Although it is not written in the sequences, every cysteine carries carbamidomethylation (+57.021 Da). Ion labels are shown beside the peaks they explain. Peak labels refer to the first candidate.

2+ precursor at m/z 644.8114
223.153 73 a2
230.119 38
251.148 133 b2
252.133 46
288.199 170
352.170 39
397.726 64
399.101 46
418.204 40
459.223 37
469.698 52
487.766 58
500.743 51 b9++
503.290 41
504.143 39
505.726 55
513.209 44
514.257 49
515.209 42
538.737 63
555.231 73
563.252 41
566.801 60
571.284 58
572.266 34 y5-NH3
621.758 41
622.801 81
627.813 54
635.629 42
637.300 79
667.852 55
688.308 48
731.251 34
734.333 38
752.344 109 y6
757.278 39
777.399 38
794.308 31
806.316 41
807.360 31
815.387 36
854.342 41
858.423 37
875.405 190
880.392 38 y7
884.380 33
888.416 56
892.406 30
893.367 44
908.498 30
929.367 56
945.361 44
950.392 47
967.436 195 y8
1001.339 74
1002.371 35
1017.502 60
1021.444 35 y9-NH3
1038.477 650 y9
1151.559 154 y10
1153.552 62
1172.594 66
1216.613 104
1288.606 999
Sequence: HLASQYWGGNR
Est. probability: 0.99
Modifications: none | Mass error: -2.0 ppm | Matched intensity: 28% | Protein: TBC1 domain family member 9B (Tbc1d9b, Q5SVR0)

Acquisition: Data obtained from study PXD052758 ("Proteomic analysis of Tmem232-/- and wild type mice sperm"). The sample was obtained from Mus musculus. Experimental condition: material: sperm from caudal epididymis; time: 8 weeks old; multiplexed genotypes: Tmem232 knockout and wild type. Enzyme: trypsin. Measurements were performed with timsTOF Pro as the instrument. Processing: isotope clusters collapsed and converted to charge 1; other peaks left as measured.